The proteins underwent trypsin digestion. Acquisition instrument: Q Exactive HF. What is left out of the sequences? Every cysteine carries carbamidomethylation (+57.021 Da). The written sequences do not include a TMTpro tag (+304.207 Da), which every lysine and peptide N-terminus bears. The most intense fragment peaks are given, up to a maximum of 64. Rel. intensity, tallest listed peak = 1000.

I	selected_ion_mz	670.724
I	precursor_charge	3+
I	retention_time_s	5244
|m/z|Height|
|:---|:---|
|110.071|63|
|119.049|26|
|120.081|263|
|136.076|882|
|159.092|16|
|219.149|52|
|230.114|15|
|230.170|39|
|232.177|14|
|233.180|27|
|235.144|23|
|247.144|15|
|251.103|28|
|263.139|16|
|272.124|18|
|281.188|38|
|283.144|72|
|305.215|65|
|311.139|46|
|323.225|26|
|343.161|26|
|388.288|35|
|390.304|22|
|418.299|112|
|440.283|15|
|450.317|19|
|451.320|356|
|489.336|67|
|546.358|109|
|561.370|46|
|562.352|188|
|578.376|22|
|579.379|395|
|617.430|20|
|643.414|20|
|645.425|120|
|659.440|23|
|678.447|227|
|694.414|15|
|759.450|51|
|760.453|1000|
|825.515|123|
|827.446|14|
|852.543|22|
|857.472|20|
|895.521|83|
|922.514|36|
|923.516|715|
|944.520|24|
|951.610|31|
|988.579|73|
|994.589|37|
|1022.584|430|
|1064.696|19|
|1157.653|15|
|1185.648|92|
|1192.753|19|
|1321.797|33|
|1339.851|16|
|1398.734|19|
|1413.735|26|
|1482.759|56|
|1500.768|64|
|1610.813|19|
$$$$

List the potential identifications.
1) IAGVDYVYFVQK - confident

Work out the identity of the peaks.
y1 +K 451.320, y2 +Q 579.379, y3 +V 678.447, y4 +F 825.515, y5 +Y 988.579, b1 +I 418.299, b2 +A 489.336, b3 +G 546.358, b4 +V 645.425, b5 +D 760.453, b6 +Y 923.516, b7 +V 1022.584, b8 +Y 1185.648, y2-H2O 561.370, y2-NH3 562.352, a1 390.304, a4 617.430, a6 895.521, a7 994.589, a8 1157.653, int(FV-CO) 219.149, int(YV-CO) 235.144, int(FV) 247.144, int(YV) 263.139, int(GVD) 272.124, int(YF-CO) 283.144, int(YF) 311.139, int(AGVD) 343.161, immonium F 120.081, immonium Y 136.076, intact tag 305.215

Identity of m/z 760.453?
The peak at m/z 760.453 is assigned to b5, which represents the first 5 residues (IAGVD), charge 1+.

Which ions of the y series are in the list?
y1, y2, y3, y4 and y5.

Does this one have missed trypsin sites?
No missed cleavages.

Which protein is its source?
SEC14-like protein 1 (Sec14l1, A6HL08), residues 72 to 83.